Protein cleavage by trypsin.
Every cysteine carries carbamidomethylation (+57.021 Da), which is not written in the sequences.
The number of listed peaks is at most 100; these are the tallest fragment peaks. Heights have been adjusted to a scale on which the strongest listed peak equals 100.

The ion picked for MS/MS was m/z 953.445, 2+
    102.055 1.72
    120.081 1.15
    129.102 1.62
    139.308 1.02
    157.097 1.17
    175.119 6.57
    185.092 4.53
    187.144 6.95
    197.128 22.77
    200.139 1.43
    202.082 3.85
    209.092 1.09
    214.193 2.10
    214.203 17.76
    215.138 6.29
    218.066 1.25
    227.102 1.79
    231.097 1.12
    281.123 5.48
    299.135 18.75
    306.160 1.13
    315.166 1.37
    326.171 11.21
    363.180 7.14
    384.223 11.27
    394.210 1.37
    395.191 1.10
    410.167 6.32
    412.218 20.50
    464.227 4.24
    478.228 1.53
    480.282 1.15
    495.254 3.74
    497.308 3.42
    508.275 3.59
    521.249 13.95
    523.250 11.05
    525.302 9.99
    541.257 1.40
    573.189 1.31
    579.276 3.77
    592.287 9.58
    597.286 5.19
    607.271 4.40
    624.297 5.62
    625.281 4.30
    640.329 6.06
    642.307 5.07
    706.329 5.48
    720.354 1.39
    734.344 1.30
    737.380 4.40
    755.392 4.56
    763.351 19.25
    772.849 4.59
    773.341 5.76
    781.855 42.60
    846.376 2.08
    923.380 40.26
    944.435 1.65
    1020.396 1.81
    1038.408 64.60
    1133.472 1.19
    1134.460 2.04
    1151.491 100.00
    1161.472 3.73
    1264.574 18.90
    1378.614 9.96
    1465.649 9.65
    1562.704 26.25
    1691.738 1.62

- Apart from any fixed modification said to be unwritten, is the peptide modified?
  None.

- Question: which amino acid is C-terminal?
  It is arginine (R).

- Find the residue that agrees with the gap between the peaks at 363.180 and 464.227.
  They sit 101.047 apart, and that matches threonine (T) (residue mass 101.048).

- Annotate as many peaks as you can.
  imm(E) at 102.055, internal PS-CO at 157.097, y1 at 175.119, internal PS at 185.092, a2 at 187.144, b2-H2O at 197.128, internal SN at 202.082, internal EP-H2O at 209.092, b2 at 215.138, internal EP at 227.102, internal TE at 231.097, internal PSN-H2O at 281.123, internal PSN at 299.135, y2 at 306.160, internal SNI at 315.166, b3-H2O at 326.171, y3 at 363.180, internal PSNI at 412.218, y4 at 464.227, y5 at 521.249, internal PSNIL at 525.302, y6 at 592.287, b6-H2O at 624.297, b6-NH3 at 625.281, internal PSNILD at 640.329, b6 at 642.307, y7 at 706.329, b7-H2O at 737.380, b7 at 755.392, y8 at 763.351, y15-H2O^2 at 772.849, y15-NH3^2 at 773.341, y15^2 at 781.855, y16^2 at 846.376, y9 at 923.380, precursor-H2O^2 at 944.435, y10-H2O at 1020.396, y10 at 1038.408, y11-H2O at 1133.472, y11-NH3 at 1134.460, y11 at 1151.491, y12 at 1264.574, y13 at 1378.614, y14 at 1465.649, y15 at 1562.704, y16 at 1691.738

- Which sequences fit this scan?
  LTEPSNILDCGNAGTGMR (0.99)